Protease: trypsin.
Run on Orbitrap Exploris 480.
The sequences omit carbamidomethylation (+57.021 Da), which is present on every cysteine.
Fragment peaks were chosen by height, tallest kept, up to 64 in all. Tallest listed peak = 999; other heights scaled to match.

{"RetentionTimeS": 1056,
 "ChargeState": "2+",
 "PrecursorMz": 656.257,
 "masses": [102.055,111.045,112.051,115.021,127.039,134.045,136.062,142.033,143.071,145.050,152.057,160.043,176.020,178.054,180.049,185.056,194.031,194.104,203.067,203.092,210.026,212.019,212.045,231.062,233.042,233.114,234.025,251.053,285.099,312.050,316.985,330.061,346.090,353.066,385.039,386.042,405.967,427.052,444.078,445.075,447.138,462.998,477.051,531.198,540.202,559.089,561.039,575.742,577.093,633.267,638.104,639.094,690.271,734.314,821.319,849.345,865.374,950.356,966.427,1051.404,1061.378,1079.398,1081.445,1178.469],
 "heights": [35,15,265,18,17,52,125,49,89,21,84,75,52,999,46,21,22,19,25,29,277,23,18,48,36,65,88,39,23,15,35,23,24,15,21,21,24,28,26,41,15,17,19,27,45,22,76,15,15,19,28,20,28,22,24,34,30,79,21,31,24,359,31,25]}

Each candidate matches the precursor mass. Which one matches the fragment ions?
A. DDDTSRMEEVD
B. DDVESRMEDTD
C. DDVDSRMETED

Answer: A, DDDTSRMEEVD. For the b and y ions, the match counts are 14 for A, 4 for B and 4 for C.

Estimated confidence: confident
Assignments:
102.055,imm(E)
134.045,y1+
203.067,a2+
231.062,b2+
233.114,y2+
346.090,b3+
447.138,b4+
531.198,b9-H2O++
540.202,b9++
690.271,b6+
821.319,b7+
865.374,y7+
950.356,b8+
966.427,y8+
1051.404,a9+
1079.398,b9+
1081.445,y9+
1178.469,b10+